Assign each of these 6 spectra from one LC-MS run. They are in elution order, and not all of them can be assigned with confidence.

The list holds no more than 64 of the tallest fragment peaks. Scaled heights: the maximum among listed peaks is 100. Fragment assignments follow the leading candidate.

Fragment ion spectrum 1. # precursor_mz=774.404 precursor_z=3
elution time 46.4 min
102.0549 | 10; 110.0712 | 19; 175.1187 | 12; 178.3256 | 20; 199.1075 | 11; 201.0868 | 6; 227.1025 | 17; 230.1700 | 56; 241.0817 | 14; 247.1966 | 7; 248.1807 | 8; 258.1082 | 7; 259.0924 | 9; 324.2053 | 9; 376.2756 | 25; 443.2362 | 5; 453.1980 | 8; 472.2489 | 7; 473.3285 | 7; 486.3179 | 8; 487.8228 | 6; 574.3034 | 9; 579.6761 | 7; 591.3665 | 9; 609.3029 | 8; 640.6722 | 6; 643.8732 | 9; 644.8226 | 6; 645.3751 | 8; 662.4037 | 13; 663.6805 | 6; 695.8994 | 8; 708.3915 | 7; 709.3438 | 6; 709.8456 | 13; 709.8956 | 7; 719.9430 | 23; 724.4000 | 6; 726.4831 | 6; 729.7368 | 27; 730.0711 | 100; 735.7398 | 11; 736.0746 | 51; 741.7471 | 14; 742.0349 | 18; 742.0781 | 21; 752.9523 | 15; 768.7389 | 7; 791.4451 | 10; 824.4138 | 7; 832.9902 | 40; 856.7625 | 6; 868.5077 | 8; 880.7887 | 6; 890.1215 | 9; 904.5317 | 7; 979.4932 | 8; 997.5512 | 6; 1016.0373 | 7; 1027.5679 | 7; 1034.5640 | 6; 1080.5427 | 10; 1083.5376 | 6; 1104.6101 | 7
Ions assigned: 376.28 y1 +K(tmt); 591.37 y3 +SQ; 662.40 y4 +A; 791.45 y5 +E; 904.53 y6 +L; 1104.61 y8 +AE; 979.49 b5; 1080.54 b6 +T; 609.30 b7^2 +H; 644.82 b8^2 +A; 709.34 b9^2 +E; 645.38 y4-NH3; 102.05 imm. E; 110.07 imm. H; 230.17 cleaved tag
Call: (tmt)-QK(lac)YEETHAELEASQK(tmt)
Chance of being right: 0.25

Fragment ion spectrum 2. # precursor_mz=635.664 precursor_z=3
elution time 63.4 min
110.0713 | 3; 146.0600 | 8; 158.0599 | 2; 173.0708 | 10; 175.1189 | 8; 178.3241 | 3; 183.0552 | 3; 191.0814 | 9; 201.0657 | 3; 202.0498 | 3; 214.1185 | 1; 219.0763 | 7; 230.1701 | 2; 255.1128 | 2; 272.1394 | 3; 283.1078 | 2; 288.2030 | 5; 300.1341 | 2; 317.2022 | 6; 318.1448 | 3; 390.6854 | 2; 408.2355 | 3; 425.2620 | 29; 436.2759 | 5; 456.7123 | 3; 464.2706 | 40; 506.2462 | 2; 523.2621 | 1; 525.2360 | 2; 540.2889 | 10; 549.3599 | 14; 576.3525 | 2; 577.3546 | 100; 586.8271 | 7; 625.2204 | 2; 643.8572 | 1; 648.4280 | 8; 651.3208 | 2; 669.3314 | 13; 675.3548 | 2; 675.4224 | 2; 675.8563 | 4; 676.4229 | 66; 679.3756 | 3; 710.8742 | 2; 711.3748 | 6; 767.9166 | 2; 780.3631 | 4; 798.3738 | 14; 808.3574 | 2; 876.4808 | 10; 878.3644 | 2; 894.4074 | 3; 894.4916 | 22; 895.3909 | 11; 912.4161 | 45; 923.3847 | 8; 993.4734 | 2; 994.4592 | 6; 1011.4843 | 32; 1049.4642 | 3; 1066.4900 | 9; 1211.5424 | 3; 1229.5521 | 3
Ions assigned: 175.12 y1 +R; 288.20 y2 +L; 425.26 y3 +H; 540.29 y4 +D; 669.33 y5 +E; 798.37 y6 +E; 912.42 y7 +N; 456.71 y7^2; 1011.48 y8 +V; 506.25 y8^2; 1229.55 y9 +W(diox); 317.20 b1 +(tmt)-S; 464.27 b2 +F; 577.35 b3 +L; 676.42 b4 +V; 894.49 b5 +W(diox); 408.24 y3-NH3; 523.26 y4-NH3; 651.32 y5-H2O; 780.36 y6-H2O; 390.69 y6-H2O^2; 894.41 y7-H2O; 895.39 y7-NH3; 993.47 y8-H2O; 994.46 y8-NH3; 1211.54 y9-H2O; 876.48 b5-H2O; 436.28 a2; 549.36 a3; 648.43 a4; 214.12 VN internal; 318.14 VW(diox) internal; 110.07 imm. H; 230.17 cleaved tag
Call: (tmt)-SFLVW(diox)VNEEDHLR
Chance of being right: 0.90

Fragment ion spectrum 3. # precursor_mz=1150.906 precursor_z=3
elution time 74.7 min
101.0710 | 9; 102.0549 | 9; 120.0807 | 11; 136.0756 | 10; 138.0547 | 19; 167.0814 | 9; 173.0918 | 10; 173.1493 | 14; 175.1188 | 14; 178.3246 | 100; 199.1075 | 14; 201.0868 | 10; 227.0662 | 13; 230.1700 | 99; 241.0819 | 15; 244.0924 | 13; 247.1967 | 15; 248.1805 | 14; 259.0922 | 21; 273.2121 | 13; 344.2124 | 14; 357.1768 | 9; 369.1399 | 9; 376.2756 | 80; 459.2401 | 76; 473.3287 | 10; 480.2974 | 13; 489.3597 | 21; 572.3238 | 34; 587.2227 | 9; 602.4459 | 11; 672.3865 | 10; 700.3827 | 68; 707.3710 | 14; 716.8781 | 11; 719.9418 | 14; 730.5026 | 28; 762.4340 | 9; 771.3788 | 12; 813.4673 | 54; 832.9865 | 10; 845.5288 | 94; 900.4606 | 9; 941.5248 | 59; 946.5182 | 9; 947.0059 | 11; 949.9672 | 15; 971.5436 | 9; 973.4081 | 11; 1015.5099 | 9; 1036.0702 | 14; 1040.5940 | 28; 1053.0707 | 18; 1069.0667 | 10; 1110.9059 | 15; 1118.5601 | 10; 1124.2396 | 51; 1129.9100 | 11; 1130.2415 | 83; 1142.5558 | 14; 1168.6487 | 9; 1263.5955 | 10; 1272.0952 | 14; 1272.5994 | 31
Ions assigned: 376.28 y1 +K(tmt); 489.36 y2 +I; 602.45 y3 +L; 730.50 y4 +Q; 344.21 b1 +(tmt)-N; 459.24 b2 +D; 572.32 b3 +L; 700.38 b4 +Q; 813.47 b5 +L; 941.52 b6 +Q; 1040.59 b7 +V; 1168.65 b8 +Q; 672.39 a4; 357.18 DLQ internal; 101.07 imm. Q; 102.05 imm. E; 230.17 cleaved tag
Call: (tmt)-NDLQLQVQSEADSLADAEERC(mmts)EQLIK(tmt) at M+1
Chance of being right: 0.85

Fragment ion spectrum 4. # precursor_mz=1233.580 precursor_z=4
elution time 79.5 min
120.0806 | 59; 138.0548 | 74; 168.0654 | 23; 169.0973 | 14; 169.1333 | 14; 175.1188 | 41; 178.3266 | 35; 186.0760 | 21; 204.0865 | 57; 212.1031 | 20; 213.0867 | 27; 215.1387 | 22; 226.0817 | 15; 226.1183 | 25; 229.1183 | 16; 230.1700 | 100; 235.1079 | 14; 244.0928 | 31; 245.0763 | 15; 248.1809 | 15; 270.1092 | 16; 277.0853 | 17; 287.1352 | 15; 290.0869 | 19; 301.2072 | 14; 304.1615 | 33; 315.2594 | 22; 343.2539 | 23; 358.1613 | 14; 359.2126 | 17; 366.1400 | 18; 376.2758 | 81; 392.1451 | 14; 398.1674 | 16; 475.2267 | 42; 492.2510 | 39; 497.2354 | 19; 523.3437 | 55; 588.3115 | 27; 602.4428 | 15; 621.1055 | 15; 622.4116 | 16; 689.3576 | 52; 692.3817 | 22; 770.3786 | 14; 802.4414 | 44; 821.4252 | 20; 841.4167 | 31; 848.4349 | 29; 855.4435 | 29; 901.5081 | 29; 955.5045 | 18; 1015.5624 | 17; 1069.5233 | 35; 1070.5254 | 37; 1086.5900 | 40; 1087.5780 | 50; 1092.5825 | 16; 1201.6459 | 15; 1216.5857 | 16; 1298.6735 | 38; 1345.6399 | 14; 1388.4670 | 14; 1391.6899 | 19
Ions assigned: 175.12 y1 +R; 304.16 y2 +E; 475.23 y4 +GN; 588.31 y5 +I; 689.36 y6 +T; 802.44 y7 +I; 901.51 y8 +V; 1086.59 y10 +GQ; 1298.67 y12 +PD; 343.25 b1 +(tmt)-L; 492.25 b2 +C(mmts); 287.14 y2-NH3; 315.26 a1; 270.11 PDG internal; 392.15 DFE internal; 398.17 PDGQ internal; 497.24 PDGQV internal; 120.08 imm. F; 230.17 cleaved tag
Call: (tmt)-LC(mmts)Y(ph)VALDFEQEMATAASSSSLEK(tmt)SY(ph)ELPDGQVITIGNER at M+2
Chance of being right: 0.15
Not ruled out: (tmt)-LC(mmts)Y(ph)VALDFEQEMATAAS(ph)SSSLEK(tmt)SYELPDGQVITIGNER at M+2 - 0.10; (tmt)-LC(mmts)Y(ph)VALDFEQEMATAASS(ph)SSLEK(tmt)SYELPDGQVITIGNER at M+2 - 0.10; (tmt)-LC(mmts)Y(ph)VALDFEQEMATAASSS(ph)SLEK(tmt)SYELPDGQVITIGNER at M+2 - 0.10
The doubt is over which residue is modified.

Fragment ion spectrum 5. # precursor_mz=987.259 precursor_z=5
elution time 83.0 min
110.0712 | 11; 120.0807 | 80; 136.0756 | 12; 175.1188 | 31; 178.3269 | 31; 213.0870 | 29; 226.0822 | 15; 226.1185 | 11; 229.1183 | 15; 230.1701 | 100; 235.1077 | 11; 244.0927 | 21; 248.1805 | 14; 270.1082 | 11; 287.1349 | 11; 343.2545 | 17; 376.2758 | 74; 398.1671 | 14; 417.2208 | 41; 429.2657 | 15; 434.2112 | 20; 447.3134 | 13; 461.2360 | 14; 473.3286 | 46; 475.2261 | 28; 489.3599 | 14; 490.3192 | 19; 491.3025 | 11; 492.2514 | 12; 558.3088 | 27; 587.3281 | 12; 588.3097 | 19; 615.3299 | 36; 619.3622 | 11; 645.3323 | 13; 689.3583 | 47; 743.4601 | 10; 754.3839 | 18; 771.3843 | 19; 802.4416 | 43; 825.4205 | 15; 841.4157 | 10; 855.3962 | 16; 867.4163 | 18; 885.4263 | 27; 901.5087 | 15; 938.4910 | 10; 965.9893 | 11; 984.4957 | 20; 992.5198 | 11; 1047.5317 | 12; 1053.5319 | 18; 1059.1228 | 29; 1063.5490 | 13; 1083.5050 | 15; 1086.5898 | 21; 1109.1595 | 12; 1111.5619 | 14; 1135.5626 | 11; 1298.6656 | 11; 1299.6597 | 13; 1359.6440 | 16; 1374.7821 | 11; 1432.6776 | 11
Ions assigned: none made
Call: not identified

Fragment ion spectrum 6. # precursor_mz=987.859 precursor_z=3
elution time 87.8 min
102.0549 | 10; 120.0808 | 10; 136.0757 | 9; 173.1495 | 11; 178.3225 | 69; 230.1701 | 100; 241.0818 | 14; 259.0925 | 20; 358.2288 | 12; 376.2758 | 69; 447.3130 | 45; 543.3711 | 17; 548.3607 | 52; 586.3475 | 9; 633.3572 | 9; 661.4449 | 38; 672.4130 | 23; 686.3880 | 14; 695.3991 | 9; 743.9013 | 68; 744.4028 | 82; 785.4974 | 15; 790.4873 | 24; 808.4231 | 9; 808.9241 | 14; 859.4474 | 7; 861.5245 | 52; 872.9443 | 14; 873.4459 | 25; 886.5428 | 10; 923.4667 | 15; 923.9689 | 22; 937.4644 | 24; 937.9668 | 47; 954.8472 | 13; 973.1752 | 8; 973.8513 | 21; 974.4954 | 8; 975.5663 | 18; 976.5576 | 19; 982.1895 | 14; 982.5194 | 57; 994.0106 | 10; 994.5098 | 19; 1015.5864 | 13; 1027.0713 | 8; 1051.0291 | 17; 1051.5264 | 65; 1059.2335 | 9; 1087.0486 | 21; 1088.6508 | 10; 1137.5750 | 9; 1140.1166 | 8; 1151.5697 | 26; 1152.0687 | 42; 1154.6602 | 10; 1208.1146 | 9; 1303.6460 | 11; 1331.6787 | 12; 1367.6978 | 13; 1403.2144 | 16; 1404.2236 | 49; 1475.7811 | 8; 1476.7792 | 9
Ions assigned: 376.28 y1 +K(tmt); 447.31 y2 +A; 548.36 y3 +T; 661.44 y4 +L; 790.49 y5 +E; 861.52 y6 +A; 975.57 y7 +N; 1088.65 y8 +I; 1475.78 y11 +EEE; 543.37 b2 +(tmt)-IK(lac); 672.41 b3 +E; 785.50 b4 +L; 886.54 b5 +T; 1015.59 b6 +E; 586.35 b7^2 +R; 686.39 b9^2 +AE; 743.90 b10^2 +D; 808.42 b11^2 +E; 872.94 b12^2 +E; 937.46 b13^2 +E; 994.01 b14^2 +I; 1051.03 b15^2 +N; 1154.66 b7-NH3; 982.19 p-NH3^3; 102.05 imm. E; 230.17 cleaved tag; 744.40 b10^2 isotope; 808.92 b11^2 isotope; 873.45 b12^2 isotope; 937.97 b13^2 isotope; 994.51 b14^2 isotope; 1476.78 y11 isotope
Call: (tmt)-IK(lac)ELTERAEDEEEINAELTAK(tmt)
Chance of being right: 0.75

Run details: Source organism: Mus musculus. Recorded for this sample: strain: C57BL/6J; material: quadriceps muscle; extract: TiO2 phosphopeptide enrichment (acetyl-lysine flow-through); sex: male; mixed groups: young, aged, aged + Corylin, pooled reference. Digestion enzyme: trypsin. Spectrometer: Orbitrap Fusion Lumos.